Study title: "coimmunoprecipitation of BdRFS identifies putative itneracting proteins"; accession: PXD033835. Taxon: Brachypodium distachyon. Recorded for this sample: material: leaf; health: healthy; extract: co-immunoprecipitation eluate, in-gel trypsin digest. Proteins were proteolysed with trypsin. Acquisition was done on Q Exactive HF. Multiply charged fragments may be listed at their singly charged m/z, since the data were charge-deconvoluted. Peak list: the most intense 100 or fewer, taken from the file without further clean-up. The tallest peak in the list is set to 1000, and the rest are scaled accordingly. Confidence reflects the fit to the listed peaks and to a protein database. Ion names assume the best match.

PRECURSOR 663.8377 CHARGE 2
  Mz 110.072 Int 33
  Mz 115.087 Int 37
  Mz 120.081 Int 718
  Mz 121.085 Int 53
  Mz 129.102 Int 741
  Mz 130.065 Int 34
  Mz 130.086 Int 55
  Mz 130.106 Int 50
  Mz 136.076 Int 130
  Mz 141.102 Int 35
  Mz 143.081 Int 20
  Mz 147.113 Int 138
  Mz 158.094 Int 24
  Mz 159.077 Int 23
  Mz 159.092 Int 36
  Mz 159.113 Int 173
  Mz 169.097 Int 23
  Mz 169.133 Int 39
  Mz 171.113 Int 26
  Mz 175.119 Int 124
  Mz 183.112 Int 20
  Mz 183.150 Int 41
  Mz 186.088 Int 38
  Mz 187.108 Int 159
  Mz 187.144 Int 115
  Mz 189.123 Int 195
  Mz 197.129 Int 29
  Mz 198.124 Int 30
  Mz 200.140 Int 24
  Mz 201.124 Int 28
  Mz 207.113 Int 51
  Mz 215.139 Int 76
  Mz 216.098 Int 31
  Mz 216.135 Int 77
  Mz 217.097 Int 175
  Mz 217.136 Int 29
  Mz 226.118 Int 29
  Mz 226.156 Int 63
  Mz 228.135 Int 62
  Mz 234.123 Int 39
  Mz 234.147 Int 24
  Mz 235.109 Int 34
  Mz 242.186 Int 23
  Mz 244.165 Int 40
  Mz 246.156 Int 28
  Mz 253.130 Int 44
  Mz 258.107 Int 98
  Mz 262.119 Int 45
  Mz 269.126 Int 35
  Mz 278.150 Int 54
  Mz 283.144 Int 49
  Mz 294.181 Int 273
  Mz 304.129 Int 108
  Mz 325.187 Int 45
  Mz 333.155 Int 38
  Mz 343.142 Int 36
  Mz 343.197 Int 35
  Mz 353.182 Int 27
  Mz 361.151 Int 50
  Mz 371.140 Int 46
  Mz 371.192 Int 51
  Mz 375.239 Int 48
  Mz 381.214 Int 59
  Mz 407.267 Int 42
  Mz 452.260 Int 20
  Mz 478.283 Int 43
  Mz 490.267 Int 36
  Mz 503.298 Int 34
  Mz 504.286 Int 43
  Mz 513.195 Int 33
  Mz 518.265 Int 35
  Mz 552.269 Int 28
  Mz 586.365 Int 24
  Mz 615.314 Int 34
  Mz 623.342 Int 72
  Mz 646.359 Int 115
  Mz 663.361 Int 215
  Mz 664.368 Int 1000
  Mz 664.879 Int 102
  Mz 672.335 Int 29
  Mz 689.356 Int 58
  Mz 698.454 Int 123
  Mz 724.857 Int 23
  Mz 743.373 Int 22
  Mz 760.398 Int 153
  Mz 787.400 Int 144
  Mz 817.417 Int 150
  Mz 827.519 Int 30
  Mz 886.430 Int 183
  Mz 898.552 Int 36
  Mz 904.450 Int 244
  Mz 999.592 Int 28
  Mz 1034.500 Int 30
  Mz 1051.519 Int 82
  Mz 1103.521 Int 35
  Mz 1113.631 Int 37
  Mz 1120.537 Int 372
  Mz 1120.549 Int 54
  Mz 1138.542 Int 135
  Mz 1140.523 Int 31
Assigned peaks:
189.123 y2+
375.239 b3+
504.286 b4+
689.356 b6+
760.398 b7+
817.417 b8+
904.450 b9+
1051.519 b10+
1138.542 b11+
171.113 y2-H2O+
672.335 b6-NH3+
743.373 b7-NH3+
886.430 b9-H2O+
1034.500 b10-NH3+
1120.537 b11-H2O+
216.098 internal-AGS
120.081 imm. F
121.085 imm. F 13C
Match: KFVENAAGSFSVA
ID confidence: 0.98
PTMs: none | Monoisotopic mass: 1325.6616 Da | Explained intensity: 29% | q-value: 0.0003 | Protein: 23 kDa subunit of oxygen evolving system of photosystem II (LOC100827919, I1H3Y8) | Protein positions: 241-253 | Taxon: Brachypodium distachyon | Order not shown by the fragments: K1-V3, N5-A6, V12-A13